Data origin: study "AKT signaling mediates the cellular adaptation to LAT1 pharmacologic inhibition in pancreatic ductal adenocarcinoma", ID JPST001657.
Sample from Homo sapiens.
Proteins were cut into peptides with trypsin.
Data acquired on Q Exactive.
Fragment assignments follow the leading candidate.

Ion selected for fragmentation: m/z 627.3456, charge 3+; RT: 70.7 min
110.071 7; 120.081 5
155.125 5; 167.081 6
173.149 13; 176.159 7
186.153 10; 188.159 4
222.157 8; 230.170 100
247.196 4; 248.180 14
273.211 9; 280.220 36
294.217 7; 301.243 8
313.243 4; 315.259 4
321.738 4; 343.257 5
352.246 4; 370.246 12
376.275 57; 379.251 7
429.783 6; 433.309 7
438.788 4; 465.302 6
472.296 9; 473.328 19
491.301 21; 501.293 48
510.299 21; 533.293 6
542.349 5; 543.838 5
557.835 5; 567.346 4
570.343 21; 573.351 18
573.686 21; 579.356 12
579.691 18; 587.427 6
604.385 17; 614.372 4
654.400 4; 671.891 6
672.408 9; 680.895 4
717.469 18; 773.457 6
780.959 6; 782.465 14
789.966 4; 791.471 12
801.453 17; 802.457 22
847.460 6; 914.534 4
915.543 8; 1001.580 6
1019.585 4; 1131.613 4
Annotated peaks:
376.28,y1 +K(+229.16)
491.30,y2 +D
604.39,y3 +I
717.47,y4 +I
587.43,b1 +(+229.16)-K(+229.16)
294.22,b1^2+
533.29,b5-H3PO4^2+
120.08,immonium F
230.17,whole tag
Call: (+229.16)-K(+229.16)M(+15.99)S(+79.97)FDIIDK(+229.16) - high
Formula: C73[13C]12H142N14[15N]3O25PS | Theoretical neutral mass: 1879.0135 Da | Error: +0.8 ppm | Explained intensity: 31% | Source protein: SURP and G-patch domain-containing protein 2 (SUGP2, Q8IX01) | Location: 313-321 | Residues the ladder does not order: M2-D5